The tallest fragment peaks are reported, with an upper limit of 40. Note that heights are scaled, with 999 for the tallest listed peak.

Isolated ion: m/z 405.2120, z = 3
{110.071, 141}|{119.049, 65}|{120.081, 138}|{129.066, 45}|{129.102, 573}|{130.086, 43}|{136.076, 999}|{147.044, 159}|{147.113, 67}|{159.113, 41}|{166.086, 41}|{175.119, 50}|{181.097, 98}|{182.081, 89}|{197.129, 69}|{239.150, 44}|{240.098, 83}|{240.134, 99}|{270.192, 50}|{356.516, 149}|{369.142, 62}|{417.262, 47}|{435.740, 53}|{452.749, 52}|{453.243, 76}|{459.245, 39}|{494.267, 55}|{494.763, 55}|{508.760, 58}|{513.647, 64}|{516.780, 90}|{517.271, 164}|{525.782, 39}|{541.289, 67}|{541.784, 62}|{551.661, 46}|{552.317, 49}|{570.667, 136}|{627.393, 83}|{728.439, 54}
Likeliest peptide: YQQELKKNY
Certainty: probable
Mods: none | Molecular formula: C55H84N14O17 | Monoisotopic mass: 1212.6139 Da | Mass error: +0.2 ppm | Matched intensity: 35% | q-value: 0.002 | Protein: Dedicator of cytokinesis protein 8 (DOCK8, Q8NF50) | Residues: 2042-2050 | Species: Homo sapiens
Peaks accounted for:
- 136.076: Y immonium
- 517.271: y8-17^2+
- 516.780: b8^2+
- 182.081: y1
- 453.243: y7-17^2+
- 452.749: y7-18^2+
- 552.317: y4
- 525.782: y8^2+

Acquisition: Source organism: Homo sapiens. The samples were not digested with a protease. Data were collected with HCD fragmentation on Orbitrap Fusion Lumos.